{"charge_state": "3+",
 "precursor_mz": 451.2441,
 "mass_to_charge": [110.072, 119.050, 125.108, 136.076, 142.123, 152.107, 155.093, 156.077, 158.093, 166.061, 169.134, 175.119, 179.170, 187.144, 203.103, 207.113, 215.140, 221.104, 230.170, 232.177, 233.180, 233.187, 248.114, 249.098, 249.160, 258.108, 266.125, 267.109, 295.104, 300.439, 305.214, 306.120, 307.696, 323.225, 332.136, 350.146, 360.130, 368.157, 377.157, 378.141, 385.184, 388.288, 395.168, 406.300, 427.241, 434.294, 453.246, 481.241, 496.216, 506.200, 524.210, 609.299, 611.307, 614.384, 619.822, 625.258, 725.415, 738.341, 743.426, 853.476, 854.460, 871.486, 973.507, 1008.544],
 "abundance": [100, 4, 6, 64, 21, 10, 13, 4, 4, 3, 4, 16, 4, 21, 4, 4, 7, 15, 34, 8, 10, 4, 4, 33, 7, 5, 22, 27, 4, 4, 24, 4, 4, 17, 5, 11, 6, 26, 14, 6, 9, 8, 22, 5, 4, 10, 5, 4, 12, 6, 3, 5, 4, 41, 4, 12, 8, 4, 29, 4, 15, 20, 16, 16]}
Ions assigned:
y2: 614.38
y2++: 307.70
y3: 743.43
y4: 871.49
y5: 1008.54
y7++: 619.82
b2: 215.14
b4: 481.24
b5: 609.30
b6: 738.34
y1-NH3: 434.29
y3-H2O: 725.42
y4-H2O: 853.48
y4-NH3: 854.46
y4-H2O++: 427.24
y7-NH3++: 611.31
a2: 187.14
a4: 453.25
int. EH-H2O: 249.10
int. QE: 258.11
int. HQ: 266.13
int. EH: 267.11
int. TEH-H2O: 350.15
int. TEH: 368.16
int. EHQ-H2O: 377.16
int. EHQ: 395.17
int. TEHQ: 496.22
int. EHQE: 524.21
imm H: 110.07
imm Y: 136.08
whole tag: 305.21
Top hit: LTEHQEYK[+304.2071]
Confidence: very high, 99%
Modifications: a TMTpro tag on K8
Precursor error: +0.0 ppm
Share of listed intensity explained: 67%
Bonds covered: 6 of 7
Protein: Titin (TTN, Q8WZ42)
Protein positions: 24912-24919
Species: Homo sapiens
Precursor neutral mass: 1350.710 Da
Residues whose order the peaks leave open: Y7-K8

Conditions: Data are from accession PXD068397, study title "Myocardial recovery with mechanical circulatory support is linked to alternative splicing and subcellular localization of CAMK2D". Sample organism: Homo sapiens. The proteins were cleaved with trypsin. What were the spectra measured on? Q Exactive HF-X. Multiply charged fragments may be listed at their singly charged m/z, since the data were charge-deconvoluted.